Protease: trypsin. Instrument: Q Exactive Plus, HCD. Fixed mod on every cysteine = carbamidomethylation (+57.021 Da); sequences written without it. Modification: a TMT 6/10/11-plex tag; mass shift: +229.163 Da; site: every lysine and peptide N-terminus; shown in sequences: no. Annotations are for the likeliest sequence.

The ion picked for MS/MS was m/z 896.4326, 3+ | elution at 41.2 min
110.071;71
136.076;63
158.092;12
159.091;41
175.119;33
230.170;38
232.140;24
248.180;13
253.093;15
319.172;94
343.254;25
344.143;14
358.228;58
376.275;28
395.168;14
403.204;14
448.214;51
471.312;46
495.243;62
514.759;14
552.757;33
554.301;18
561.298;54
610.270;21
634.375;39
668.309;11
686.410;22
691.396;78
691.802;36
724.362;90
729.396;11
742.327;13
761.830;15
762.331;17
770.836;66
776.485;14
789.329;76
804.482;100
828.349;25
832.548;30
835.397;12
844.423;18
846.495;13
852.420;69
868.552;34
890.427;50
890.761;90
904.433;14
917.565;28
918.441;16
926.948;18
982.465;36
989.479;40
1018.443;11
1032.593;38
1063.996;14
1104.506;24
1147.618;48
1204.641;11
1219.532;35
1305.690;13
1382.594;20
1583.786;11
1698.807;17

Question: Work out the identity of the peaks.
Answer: b5 = 804.482; y3 = 319.172; y6 = 724.362; precursor-17^3 = 890.761; b4 = 691.396; imm(H) = 110.071; y7 = 852.420; y13^2 = 770.836; imm(Y) = 136.076; y8^2 = 495.243; b1 = 358.228; y5 = 561.298; y4 = 448.214; precursor-18^3 = 890.427; b8 = 1147.618; b2 = 471.312; y8 = 989.479; b3 = 634.375; b7 = 1032.593; cleaved tag = 230.170; y11^2 = 691.802; b15^2 = 982.465; y10 = 1219.532; y9^2 = 552.757; y1 = 175.119; b6 = 917.565; y14^2 = 828.349; y9 = 1104.506; y2 = 232.140; y10^2 = 610.270; y11 = 1382.594; b13 = 1698.807; y13-18^2 isotope = 762.331; b14^2 = 918.441; y13-18^2 = 761.830; int DH = 253.093; a5 = 776.485; b16^2 = 1063.996; int LDD = 344.143; b10 = 1305.690; y12^2 = 742.327; y1-17 = 158.092; y7-17 = 835.397; b12 = 1583.786; b9 = 1204.641; y18-18^2 = 1018.443

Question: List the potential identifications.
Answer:
- QLYGILDDGTYDDHQYLESGR (99%)

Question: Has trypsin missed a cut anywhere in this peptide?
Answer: Missed cleavages: none.

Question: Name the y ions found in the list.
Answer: y1, y2, y3, y4, y5, y6, y7, y8, y9, y10, y11, y12, y13 and y14.